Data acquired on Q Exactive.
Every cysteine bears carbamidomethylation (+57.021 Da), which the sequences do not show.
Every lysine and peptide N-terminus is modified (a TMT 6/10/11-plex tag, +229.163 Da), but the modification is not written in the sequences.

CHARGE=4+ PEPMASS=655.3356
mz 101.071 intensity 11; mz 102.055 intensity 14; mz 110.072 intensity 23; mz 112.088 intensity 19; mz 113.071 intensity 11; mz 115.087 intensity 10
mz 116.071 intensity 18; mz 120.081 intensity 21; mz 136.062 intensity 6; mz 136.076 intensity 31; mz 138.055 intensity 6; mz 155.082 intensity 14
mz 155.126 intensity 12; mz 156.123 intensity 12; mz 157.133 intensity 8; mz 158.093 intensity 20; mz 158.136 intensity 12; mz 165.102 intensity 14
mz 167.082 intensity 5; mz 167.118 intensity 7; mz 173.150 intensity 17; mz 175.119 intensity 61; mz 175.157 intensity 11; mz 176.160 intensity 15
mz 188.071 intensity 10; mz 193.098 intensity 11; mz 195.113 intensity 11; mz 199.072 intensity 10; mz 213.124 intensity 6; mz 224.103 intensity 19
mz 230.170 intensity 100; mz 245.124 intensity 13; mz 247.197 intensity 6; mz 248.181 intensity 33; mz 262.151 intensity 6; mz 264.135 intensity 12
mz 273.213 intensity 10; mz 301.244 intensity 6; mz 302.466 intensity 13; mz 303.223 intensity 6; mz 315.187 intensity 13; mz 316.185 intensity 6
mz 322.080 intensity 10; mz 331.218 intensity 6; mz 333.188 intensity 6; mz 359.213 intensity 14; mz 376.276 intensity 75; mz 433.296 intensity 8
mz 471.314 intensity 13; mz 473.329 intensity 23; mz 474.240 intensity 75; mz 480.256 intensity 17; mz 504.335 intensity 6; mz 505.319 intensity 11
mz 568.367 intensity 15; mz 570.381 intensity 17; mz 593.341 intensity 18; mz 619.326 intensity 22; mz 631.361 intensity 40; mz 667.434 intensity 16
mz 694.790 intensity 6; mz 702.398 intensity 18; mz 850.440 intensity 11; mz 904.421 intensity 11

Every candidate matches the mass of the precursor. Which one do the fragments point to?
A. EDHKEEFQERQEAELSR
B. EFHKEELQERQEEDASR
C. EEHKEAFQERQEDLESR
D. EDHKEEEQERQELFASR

Candidate D, EDHKEEEQERQELFASR.

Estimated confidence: 0.99
Peak labels: 230.170 = intact tag, 474.240 = b2, 175.119 = y1, 110.072 = imm. H, 120.081 = imm. F, 158.093 = y1-NH3, 112.088 = imm. R-NH3, 593.341 = y5, 480.256 = y4, 359.213 = b1, 102.055 = imm. E, 245.124 = y2-NH3, 850.440 = y7, 101.071 = imm. Q, 331.218 = a1, 262.151 = y2, 333.188 = y3